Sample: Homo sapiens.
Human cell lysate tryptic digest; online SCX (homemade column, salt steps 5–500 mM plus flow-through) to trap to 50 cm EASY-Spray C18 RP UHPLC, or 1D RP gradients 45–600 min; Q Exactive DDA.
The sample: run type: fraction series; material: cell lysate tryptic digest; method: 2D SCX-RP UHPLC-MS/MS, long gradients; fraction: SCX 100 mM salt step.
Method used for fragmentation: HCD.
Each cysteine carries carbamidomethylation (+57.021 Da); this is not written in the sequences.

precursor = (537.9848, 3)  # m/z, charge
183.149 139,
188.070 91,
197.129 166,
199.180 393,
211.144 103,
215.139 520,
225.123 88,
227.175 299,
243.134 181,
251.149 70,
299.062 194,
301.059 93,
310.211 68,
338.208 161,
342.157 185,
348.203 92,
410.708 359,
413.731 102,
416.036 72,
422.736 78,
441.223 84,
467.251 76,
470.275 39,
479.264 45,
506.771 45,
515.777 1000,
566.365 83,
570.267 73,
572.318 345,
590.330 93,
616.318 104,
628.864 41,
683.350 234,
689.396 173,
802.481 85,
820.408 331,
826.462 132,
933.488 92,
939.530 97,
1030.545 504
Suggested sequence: ELLLIPIHLEVHW (99%)
Modifications: none
Formula: C79H122N18O18
Bond coverage: 10 of 12
Taxon: Homo sapiens
Precursor neutral mass: 1610.933 Da
Order not fixed by the main ion series: E1-L2, H12-W13
Labelled peaks:
183.149 139 "internal IP-CO",
188.070 91 "?",
197.129 166 "?",
199.180 393 "internal LL-CO",
211.144 103 "internal IP",
215.139 520 "a2",
225.123 88 "b2-H2O",
227.175 299 "internal LL",
243.134 181 "b2",
251.149 70 "internal IH",
299.062 194 "?",
301.059 93 "?",
310.211 68 "?",
338.208 161 "b3-H2O",
342.157 185 "y2",
348.203 92 "internal PIH",
410.708 359 "y6²⁺",
413.731 102 "?",
416.036 72 "?",
422.736 78 "?",
441.223 84 "y3",
467.251 76 "y7²⁺",
470.275 39 "?",
479.264 45 "internal HLEV",
506.771 45 "y8-H2O²⁺",
515.777 1000 "y8²⁺",
566.365 83 "?",
570.267 73 "y4",
572.318 345 "y9²⁺",
590.330 93 "internal PIHLE",
616.318 104 "?",
628.864 41 "y10²⁺",
683.350 234 "y5",
689.396 173 "internal PIHLEV",
802.481 85 "?",
820.408 331 "y6",
826.462 132 "?",
933.488 92 "y7",
939.530 97 "?",
1030.545 504 "y8"